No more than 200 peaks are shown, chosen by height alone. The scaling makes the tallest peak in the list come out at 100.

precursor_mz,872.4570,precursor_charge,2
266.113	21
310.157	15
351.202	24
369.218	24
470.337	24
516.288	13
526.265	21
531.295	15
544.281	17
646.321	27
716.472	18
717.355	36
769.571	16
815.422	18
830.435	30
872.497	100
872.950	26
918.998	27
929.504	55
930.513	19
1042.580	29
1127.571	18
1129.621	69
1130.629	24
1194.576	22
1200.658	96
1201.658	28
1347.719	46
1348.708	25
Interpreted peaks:
b3-H2O: 266.11
b5-H2O: 526.27
y4: 531.30
b5: 544.28
y5: 646.32
y6: 717.36
b8: 815.42
y7: 830.44
y8: 929.50
y8 13C: 930.51
y9: 1042.58
y10: 1129.62
y10 13C: 1130.63
y11: 1200.66
y11 13C: 1201.66
y12: 1347.72
Proposed sequence: EGPLFASLVLADEINR 90%
PTMs: none | Elemental formula: C78H126N20O25 | Mass error: -12.0 ppm | Explained intensity: 61% | Backbone bonds with an ion: 9 of 15 | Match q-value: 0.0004 | Measured neutral mass: 1742.899 Da

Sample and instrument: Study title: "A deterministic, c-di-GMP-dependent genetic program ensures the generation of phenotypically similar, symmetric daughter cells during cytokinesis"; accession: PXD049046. Sample source (organism): Myxococcus xanthus. The sample: material: cells; treatment: biotin 100 µM and cephalexin 35 µg/ml; time: 4 h; medium: 1% CTT liquid medium; extract: streptavidin enrichment of biotinylated proteins, on-bead tryptic digest. Peptides were generated by digestion with trypsin. Measured on Orbitrap Exploris 480 (HCD).